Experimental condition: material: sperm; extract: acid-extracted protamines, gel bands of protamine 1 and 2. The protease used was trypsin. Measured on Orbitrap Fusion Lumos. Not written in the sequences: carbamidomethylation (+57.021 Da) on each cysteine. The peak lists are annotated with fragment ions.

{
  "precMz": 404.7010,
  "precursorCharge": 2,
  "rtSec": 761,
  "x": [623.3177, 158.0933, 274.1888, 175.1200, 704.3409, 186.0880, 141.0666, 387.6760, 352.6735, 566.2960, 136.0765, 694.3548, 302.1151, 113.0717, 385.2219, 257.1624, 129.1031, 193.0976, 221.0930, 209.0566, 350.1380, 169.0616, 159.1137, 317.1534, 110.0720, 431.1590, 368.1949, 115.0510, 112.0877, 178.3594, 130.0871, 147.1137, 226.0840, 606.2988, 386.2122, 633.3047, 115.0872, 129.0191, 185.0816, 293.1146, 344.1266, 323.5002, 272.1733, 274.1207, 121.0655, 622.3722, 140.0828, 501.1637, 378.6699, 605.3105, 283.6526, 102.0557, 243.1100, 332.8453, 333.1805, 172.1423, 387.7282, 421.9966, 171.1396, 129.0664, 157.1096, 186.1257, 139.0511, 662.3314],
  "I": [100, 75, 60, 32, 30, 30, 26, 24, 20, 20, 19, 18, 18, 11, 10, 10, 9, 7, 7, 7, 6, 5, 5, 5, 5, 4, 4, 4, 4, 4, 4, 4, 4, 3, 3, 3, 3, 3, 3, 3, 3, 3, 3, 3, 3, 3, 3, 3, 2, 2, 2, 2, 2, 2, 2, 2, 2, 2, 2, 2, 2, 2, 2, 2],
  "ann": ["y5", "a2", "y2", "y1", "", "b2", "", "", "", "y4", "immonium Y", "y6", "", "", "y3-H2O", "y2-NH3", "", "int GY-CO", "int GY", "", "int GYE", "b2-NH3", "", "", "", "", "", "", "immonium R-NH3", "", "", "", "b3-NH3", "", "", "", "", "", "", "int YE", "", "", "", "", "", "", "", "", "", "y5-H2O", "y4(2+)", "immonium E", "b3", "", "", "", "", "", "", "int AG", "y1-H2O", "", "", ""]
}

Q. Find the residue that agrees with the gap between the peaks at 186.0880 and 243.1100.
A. The observed gap, 57.0220, agrees with the residue mass of glycine (G), 57.0215.

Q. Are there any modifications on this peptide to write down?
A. Nope.

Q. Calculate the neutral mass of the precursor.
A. Neutral mass = 2 × (m/z − 1.00728) = 807.387 Da.

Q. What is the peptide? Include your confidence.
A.
* NAGYEVR (secure, 98%)